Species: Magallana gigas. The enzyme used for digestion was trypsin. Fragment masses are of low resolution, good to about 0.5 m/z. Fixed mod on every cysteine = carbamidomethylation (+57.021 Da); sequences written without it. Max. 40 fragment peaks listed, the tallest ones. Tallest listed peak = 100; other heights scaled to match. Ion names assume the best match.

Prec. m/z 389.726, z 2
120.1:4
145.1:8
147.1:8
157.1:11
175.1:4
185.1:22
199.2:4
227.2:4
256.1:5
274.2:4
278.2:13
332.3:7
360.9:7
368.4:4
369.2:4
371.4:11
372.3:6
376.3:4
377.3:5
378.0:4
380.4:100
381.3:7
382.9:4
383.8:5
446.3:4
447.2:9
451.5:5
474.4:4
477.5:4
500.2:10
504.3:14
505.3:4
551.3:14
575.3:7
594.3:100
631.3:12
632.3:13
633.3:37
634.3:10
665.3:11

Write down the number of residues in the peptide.
The peptide has 8 residues.

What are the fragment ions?
147.1: y_1
376.3: y_4
447.2: y_5
594.3: y_6
665.3: y_7
185.1: b_2
332.3: b_3
504.3: b_5
575.3: b_6
632.3: b_7
157.1: a_2
380.4: precursor-H2O 2+
120.1: imm(F)
505.3: b_5 isotope

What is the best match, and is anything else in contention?
IAFATAGK, almost certain, 99%

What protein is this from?
Testis-expressed sequence 2 protein (CGI_10025607, K1RZX4), residues 450 to 457 (not unique: other genes encoding it, 1).

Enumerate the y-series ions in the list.
y1, y4, y5, y6 and y7.

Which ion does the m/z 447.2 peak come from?
Peak m/z 447.2 -> y_5: the last 5 residues (ATAGK), charge 1+.

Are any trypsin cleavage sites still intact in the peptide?
No missed cleavages.